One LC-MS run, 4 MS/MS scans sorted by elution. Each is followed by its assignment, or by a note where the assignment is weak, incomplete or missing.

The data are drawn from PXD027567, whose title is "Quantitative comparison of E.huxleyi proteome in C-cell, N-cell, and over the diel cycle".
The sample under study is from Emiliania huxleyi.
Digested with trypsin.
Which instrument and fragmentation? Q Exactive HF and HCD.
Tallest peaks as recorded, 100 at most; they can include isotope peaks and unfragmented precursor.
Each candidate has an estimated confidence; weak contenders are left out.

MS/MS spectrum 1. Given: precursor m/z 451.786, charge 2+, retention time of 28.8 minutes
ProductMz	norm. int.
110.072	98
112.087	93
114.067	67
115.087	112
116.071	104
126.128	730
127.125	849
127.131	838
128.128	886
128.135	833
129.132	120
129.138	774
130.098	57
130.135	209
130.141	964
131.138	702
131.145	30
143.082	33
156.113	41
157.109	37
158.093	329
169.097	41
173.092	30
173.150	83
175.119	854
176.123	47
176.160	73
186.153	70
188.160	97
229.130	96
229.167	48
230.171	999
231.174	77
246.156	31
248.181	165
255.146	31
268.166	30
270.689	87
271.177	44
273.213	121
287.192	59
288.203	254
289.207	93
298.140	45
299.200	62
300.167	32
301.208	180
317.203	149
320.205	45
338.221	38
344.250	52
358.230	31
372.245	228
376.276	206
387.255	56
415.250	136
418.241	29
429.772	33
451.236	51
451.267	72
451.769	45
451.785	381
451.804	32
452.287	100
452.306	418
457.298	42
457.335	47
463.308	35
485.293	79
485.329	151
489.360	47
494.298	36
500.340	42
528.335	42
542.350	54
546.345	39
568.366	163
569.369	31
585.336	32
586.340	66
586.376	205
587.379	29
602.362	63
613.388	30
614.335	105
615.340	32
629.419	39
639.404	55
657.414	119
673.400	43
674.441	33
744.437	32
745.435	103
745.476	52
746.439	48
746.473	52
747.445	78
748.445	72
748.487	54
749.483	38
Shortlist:
1. [TMT6plex]-AALTAAR	0.80
2. something else	0.20
Neutral mass: 901.557 Da
Fragment matches:
tag ion: 230.171
reporter: 130.141
reporter: 128.128
y1: 175.119
reporter: 127.125
reporter: 127.131
reporter: 128.135
reporter: 129.138
reporter: 126.128
reporter: 131.138
parent 2+: 451.785
y1-NH3: 158.093
b2: 372.245
reporter: 130.135
b4: 586.376
b1: 301.208
b4-H2O: 568.366
b3: 485.329
a1: 273.213
reporter: 129.132
b5: 657.414
parent 2+ M+1: 452.287
y2-NH3: 229.130
imm R-NH3: 112.087
tag ion M+1: 231.174
y6: 602.362
b5-H2O: 639.404
a2: 344.250
y1 M+1: 176.123
a3: 457.335
a5: 629.419
y1-H2O: 157.109
y3-NH3: 300.167
y6-NH3: 585.336
y2: 246.156
b4-H2O M+1: 569.369
reporter: 131.145
y4: 418.241
b4 M+1: 587.379

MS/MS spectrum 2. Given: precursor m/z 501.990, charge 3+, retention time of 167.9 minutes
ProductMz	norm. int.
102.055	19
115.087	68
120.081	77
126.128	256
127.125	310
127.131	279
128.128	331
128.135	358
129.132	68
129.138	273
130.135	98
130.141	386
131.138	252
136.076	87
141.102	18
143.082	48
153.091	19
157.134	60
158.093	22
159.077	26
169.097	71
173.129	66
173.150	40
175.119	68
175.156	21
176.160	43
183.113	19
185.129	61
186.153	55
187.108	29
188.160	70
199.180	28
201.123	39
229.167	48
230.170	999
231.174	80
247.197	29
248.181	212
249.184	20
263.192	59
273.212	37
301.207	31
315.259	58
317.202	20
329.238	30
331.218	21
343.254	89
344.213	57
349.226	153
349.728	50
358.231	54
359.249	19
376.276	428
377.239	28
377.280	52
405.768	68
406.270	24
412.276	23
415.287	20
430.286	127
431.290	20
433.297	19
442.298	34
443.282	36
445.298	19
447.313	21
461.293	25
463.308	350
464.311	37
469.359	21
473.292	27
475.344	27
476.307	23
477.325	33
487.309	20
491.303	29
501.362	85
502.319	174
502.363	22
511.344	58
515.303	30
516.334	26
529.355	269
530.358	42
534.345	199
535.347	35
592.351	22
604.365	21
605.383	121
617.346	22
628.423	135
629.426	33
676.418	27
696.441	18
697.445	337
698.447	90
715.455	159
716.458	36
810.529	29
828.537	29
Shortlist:
1. [TMT6plex]-LSVVSLAAASK[TMT6plex]	0.99
Intensity explained: 76%
Taxon: Emiliania huxleyi
Neutral mass: 1502.948 Da
Order not shown by the fragments: none
Fragment matches:
tag ion: 230.170
y1: 376.276
reporter: 130.141
reporter: 128.135
y2: 463.308
b5-H2O: 697.445
reporter: 128.128
reporter: 127.125
reporter: 127.131
reporter: 129.138
b3: 529.355
reporter: 126.128
reporter: 131.138
y3: 534.345
b5: 715.455
b4: 628.423
b2: 430.286
y4: 605.383
reporter: 130.135
b5-H2O M+1: 698.447
b1: 343.254
tag ion M+1: 231.174
SV-H2O internal: 169.097
reporter: 129.132
AA-CO internal: 115.087
SL-CO internal: 173.129
LA internal: 185.129
LA-CO internal: 157.134
a1: 315.259
b3-H2O: 511.344
y1 M+1: 377.280
AA internal: 143.082
b3 M+1: 530.358
SL internal: 201.123
y2 M+1: 464.311
b5 M+1: 716.458
y3 M+1: 535.347
b4 M+1: 629.426
SV internal: 187.108
b6-H2O: 810.529
b6: 828.537
y5: 676.418
AS internal: 159.077
y3-H2O: 516.334
b2-H2O: 412.276
b2 M+1: 431.290
SL-H2O internal: 183.113
y1-NH3: 359.249
y2-H2O: 445.298

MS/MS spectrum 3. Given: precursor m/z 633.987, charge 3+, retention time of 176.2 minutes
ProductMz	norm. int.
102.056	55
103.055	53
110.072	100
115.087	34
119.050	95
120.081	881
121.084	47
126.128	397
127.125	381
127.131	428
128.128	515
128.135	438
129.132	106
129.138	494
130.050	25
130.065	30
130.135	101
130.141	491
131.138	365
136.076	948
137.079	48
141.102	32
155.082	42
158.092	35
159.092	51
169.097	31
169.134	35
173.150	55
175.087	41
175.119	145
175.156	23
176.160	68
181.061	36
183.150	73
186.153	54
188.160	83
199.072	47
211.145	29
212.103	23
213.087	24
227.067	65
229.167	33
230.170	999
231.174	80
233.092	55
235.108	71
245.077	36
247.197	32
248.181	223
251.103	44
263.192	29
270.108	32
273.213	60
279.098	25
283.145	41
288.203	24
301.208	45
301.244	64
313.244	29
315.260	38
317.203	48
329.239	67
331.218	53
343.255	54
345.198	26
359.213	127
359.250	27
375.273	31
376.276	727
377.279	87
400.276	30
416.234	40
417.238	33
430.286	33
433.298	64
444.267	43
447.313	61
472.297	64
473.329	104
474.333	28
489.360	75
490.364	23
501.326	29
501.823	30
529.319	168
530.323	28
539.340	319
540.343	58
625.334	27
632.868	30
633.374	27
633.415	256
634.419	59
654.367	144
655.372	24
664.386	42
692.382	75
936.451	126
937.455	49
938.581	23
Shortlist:
1. [TMT6plex]-ELGYEDFYDYK[TMT6plex]	0.99
Intensity explained: 74%
Neutral mass: 1898.939 Da
Order not shown by the fragments: E5-D6, F7-Y8
Fragment matches:
tag ion: 230.170
imm Y: 136.076
imm F: 120.081
y1: 376.276
reporter: 128.128
reporter: 129.138
reporter: 130.141
reporter: 128.135
reporter: 127.131
reporter: 126.128
reporter: 127.125
reporter: 131.138
y2: 539.340
b3: 529.319
y3: 654.367
b1: 359.213
b6: 936.451
reporter: 129.132
reporter: 130.135
y1 M+1: 377.279
tag ion M+1: 231.174
b4: 692.382
ED-H2O internal: 227.067
b2: 472.297
y2 M+1: 540.343
imm E: 102.056
a1: 331.218
b6 M+1: 937.455
imm Y M+1: 137.079
imm F M+1: 121.084
YD-CO internal: 251.103
a4: 664.386
ED internal: 245.077
a3: 501.326
b3 M+1: 530.323
y1-NH3: 359.250
YD internal: 279.098
y3 M+1: 655.372

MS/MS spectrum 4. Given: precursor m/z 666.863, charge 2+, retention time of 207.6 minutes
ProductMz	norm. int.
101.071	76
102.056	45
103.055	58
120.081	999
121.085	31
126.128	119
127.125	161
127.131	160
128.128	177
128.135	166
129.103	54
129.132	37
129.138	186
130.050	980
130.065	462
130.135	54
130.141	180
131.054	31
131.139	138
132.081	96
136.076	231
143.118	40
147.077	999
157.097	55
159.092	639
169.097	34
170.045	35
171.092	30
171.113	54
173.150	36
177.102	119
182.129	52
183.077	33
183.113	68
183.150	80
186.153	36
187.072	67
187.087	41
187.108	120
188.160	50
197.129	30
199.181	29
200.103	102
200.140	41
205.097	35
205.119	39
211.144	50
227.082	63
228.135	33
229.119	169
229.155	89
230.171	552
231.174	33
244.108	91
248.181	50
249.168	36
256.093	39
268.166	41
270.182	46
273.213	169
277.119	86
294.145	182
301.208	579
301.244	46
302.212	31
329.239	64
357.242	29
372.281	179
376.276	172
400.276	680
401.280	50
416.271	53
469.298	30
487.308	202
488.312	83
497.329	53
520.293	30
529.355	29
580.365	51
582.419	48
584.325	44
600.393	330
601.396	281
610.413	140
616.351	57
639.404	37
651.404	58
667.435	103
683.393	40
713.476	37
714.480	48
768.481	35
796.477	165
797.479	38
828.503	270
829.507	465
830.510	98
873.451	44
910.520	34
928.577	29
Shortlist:
1. [TMT6plex]-AVPLGEWGFQ	0.75
2. something else	0.25
Neutral mass: 1331.711 Da
Fragment matches:
imm F: 120.081
y1: 147.077
b2: 400.276
imm W: 159.092
b1: 301.208
tag ion: 230.171
reporter: 129.138
y2: 294.145
reporter: 130.141
a2: 372.281
reporter: 128.128
a1: 273.213
reporter: 128.135
b6: 796.477
reporter: 127.125
reporter: 127.131
b4: 610.413
reporter: 131.139
reporter: 126.128
GF-CO internal: 177.102
WG internal: 244.108
y2-NH3: 277.119
PL-CO internal: 183.150
imm Q: 101.071
GE internal: 187.072
LG internal: 171.113
reporter: 130.135
b3: 497.329
PL internal: 211.144
b2 M+1: 401.280
a4: 582.419
imm E: 102.056
PLG internal: 268.166
LG-CO internal: 143.118
b6 M+1: 797.479
reporter: 129.132
GF internal: 205.097
a6: 768.481
tag ion M+1: 231.174
b1 M+1: 302.212
imm F M+1: 121.085
VP internal: 197.129